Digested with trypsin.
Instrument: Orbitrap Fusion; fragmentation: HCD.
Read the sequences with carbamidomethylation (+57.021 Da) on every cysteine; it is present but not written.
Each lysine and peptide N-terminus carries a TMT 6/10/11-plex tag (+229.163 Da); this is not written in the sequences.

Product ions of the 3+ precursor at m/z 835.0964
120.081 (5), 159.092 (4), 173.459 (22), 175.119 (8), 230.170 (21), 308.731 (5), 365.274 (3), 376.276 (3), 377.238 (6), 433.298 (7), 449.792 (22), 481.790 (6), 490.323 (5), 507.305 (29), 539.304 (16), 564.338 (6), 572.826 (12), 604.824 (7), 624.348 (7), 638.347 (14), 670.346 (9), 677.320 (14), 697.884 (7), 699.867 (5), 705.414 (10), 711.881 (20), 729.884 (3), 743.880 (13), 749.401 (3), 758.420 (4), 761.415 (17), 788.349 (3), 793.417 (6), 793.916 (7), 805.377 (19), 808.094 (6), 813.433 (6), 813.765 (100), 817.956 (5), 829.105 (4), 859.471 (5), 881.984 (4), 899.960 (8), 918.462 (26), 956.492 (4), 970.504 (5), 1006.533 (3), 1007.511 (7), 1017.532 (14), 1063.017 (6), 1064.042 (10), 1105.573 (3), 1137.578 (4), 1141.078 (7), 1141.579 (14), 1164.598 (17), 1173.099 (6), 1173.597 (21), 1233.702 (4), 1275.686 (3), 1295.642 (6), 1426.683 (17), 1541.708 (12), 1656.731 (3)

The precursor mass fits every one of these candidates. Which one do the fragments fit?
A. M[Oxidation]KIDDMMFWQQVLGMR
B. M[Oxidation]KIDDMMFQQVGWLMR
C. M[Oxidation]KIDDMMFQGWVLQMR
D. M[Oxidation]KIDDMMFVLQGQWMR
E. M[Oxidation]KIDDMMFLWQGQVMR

D; M[Oxidation]KIDDMMFVLQGQWMR.

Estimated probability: 99%
Annotated peaks:
120.081: imm. F
159.092: imm. W
175.119: y_1
230.170: intact tag
481.790: b_4^2
539.304: b_5^2
604.824: b_6^2
670.346: b_7^2
677.320: y_5
743.880: b_8^2
788.349: y_6-NH3
793.417: b_9^2
793.916: b_9^2 iso1
805.377: y_6
813.765: precursor-CH4SO^3
918.462: y_7
1006.533: b_13^2
1017.532: y_8
1064.042: y_15^2
1164.598: y_9
1275.686: b_7-CH4SO
1295.642: y_10
1426.683: y_11
1541.708: y_12
1656.731: y_13